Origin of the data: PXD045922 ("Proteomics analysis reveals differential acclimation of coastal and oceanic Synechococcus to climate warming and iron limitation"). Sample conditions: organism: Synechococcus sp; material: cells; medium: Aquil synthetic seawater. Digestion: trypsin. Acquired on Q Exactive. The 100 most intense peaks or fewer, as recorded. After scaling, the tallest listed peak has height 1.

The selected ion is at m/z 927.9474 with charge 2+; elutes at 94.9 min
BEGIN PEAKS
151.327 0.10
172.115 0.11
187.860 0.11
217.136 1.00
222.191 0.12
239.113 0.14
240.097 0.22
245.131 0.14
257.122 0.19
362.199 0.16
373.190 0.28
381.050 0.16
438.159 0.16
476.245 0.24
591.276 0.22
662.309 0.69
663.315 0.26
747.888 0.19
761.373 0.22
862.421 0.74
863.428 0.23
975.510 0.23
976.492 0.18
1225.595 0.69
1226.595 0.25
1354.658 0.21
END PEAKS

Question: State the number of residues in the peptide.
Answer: Its length is 17 residues.

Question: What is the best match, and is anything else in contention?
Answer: MIQQESYLTVADNSGAK [firm]

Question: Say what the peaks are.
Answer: a2 at 217.14; b2 at 245.13; QQ internal at 257.12; y4 at 362.20; b3 at 373.19; y5 at 476.25; y6 at 591.28; y7 at 662.31; y7 isotope at 663.32; y8 at 761.37; y9 at 862.42; y9 isotope at 863.43; y10 at 975.51; y12 at 1225.60; y12 isotope at 1226.60; y13 at 1354.66

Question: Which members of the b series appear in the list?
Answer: b2 and b3.

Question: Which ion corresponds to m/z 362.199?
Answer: m/z 362.199 = y4; the last 4 residues (SGAK), charge 1+.